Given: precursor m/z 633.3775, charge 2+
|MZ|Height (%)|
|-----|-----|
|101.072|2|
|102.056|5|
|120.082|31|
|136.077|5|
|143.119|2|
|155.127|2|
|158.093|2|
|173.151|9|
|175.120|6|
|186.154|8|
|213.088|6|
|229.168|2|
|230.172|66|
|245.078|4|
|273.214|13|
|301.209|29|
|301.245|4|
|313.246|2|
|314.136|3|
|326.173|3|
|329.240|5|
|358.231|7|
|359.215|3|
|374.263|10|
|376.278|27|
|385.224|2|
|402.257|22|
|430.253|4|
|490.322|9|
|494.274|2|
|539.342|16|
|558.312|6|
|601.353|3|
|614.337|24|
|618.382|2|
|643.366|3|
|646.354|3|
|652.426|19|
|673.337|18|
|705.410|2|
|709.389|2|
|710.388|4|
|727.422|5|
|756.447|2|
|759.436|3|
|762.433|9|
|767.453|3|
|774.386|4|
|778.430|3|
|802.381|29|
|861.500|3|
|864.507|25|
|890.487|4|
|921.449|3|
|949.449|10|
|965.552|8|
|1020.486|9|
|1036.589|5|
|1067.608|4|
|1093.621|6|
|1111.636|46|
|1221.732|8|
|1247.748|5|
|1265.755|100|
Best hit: (tmt)-ATPDIYK(tmt) (99%)
Modifications: a TMT 6/10/11-plex tag on the N-terminus and a TMT 6/10/11-plex tag on K7
Chemical formula: C53[13C]8H98N10[15N]2O16
Calculated mass: 1264.7433 Da
Error: -2.2 ppm
Matched intensity: 55%
Cleavages seen: 6 of 6
Precursor neutral mass: 1264.740 Da
Peak labels: 136.077 -> Y immonium | 230.172 -> intact tag | 273.214 -> a1 | 301.209 -> b1 | 314.136 -> internal TPD | 326.173 -> internal PDI | 374.263 -> a2 | 376.278 -> y1 | 402.257 -> b2 | 539.342 -> y2 | 614.337 -> b4 | 652.426 -> y3 | 727.422 -> b5 | 767.453 -> y4 | 864.507 -> y5 | 890.487 -> b6 | 965.552 -> y6 | 1265.755 -> p

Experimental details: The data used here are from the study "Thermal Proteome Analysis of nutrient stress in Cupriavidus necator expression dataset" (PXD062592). The sample material stems from Cupriavidus necator H16. Sample conditions: strain: H16; material: cells. The enzyme used for digestion was trypsin. Instrument = Q Exactive. Multiply charged fragments may be listed at their singly charged m/z, since the data were charge-deconvoluted.